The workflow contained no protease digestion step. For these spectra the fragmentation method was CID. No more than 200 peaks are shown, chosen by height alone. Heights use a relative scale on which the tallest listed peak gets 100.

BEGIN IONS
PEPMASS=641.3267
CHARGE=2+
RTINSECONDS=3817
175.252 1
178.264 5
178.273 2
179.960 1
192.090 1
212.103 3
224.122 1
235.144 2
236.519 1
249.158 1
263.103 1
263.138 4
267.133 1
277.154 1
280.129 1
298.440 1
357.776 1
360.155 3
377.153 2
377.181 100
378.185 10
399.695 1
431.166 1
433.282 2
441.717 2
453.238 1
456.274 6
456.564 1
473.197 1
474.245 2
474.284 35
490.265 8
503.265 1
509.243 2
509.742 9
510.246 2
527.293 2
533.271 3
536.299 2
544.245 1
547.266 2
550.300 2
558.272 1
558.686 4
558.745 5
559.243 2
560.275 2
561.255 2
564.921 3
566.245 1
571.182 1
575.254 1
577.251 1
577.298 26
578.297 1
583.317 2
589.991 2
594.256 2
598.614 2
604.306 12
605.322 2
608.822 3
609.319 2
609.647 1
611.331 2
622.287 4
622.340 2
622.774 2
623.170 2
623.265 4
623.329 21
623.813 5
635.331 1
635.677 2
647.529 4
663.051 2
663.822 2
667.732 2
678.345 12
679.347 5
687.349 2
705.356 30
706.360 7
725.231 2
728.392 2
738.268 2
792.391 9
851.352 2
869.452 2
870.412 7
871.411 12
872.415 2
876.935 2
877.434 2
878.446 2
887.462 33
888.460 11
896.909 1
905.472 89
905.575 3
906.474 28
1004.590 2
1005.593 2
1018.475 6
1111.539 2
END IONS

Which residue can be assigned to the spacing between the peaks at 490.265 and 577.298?
The difference is 87.033, which corresponds to serine (S), residue mass 87.032.

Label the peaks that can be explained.
280.129 (y2 +NF); 377.181 (y3 +P); 490.265 (y4 +I); 577.298 (y5 +S); 678.345 (y6 +T); 877.434 (y8 +QA); 277.154 (b2 +IY); 533.271 (b4 +QQ); 604.306 (b5 +A); 705.356 (b6 +T); 792.391 (b7 +S); 905.472 (b8 +I); 263.103 (y2-NH3); 360.155 (y3-NH3); 560.275 (y5-NH3); 687.349 (b6-H2O); 887.462 (b8-H2O); 249.158 (a2); 212.103 (int PN); 378.185 (y3 iso1); 578.297 (y5 iso1); 679.347 (y6 iso1); 706.360 (b6 iso1); 888.460 (b8-H2O iso1); 906.474 (b8 iso1)

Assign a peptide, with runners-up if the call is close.
IYQQATSIPNF
How sure: 0.99

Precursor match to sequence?
Theory gives m/z 641.3273; the error is then -1.0 ppm.

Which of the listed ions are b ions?
b2, b4, b5, b6, b7 and b8.